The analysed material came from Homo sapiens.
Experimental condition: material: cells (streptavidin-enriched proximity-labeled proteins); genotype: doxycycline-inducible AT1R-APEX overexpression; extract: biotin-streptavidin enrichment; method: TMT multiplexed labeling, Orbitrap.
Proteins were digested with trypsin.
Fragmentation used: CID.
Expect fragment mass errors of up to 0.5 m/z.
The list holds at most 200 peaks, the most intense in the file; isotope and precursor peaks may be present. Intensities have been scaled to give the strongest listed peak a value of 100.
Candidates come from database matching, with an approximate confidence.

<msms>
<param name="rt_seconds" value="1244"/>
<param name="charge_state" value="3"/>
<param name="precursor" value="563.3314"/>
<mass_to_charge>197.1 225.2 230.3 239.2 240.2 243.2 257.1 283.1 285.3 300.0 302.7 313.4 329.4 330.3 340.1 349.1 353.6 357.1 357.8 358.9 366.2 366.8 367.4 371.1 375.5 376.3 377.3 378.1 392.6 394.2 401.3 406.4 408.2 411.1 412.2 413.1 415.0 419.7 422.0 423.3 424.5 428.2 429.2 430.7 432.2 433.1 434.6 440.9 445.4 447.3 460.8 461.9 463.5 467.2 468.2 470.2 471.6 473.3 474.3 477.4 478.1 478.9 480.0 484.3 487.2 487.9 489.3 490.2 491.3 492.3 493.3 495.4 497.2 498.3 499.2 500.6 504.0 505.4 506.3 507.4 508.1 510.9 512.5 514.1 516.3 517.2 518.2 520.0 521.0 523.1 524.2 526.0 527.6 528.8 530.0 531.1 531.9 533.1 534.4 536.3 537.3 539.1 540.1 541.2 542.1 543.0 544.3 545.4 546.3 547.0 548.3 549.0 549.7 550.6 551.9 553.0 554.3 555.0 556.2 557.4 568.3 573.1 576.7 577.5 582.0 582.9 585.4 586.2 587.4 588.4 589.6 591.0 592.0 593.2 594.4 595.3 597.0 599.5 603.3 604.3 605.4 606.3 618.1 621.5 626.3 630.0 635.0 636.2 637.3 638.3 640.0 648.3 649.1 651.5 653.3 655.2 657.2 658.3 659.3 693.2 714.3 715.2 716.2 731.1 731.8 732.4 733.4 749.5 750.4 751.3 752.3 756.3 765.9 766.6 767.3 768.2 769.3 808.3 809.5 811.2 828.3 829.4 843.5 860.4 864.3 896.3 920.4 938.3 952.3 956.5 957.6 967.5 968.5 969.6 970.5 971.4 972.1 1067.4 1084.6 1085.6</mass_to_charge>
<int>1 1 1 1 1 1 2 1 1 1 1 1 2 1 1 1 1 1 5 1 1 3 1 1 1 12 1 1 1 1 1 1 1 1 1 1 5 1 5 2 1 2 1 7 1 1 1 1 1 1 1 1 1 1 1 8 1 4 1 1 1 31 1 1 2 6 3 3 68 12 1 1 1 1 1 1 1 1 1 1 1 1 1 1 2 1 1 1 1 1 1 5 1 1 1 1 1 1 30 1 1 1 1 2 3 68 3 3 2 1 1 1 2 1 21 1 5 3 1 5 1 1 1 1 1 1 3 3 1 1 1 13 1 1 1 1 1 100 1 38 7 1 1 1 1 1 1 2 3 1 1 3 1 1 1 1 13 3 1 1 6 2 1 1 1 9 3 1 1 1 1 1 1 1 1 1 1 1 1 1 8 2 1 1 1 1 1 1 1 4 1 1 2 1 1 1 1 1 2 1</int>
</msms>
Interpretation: [TMT6plex]-VTNIGNQQIDK[TMT6plex]
Match confidence: 0.99
Competing matches: -
Modifications: a TMT 6/10/11-plex tag on the N-terminus and a TMT 6/10/11-plex tag on K11
Elemental formula: C67[13C]8H128N18[15N]2O23
Calculated monoisotopic mass: 1686.9670 Da
Share of listed intensity explained: 63%
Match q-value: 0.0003
From protein: SCY1-like protein 2 (SCYL2, Q6P3W7)
Location: 637-647
Stretches of unproven order: V1-N3, I4-G5
Annotation:
376.3  y1+ +K[TMT6plex]
491.3  y2+ +D
604.3  y3+ +I
732.4  y4+ +Q
366.8  y4++
430.7  y5++ +Q
487.9  y6++ +N
544.3  b3+ +[TMT6plex]-VTN
828.3  b6+ +IGN
415.0  b6++
956.5  b7+ +Q
478.9  b7++
543.0  b8++ +Q
599.5  b9++ +I
473.3  y2-H2O+
470.2  b7-H2O++ or b7-NH3++
657.2  b10++ or b4+
377.3  y1+ M+1
474.3  y2-H2O+ M+1
492.3  y2+ M+1
605.4  y3+ M+1
733.4  y4+ M+1
829.4  b6+ M+1
957.6  b7+ M+1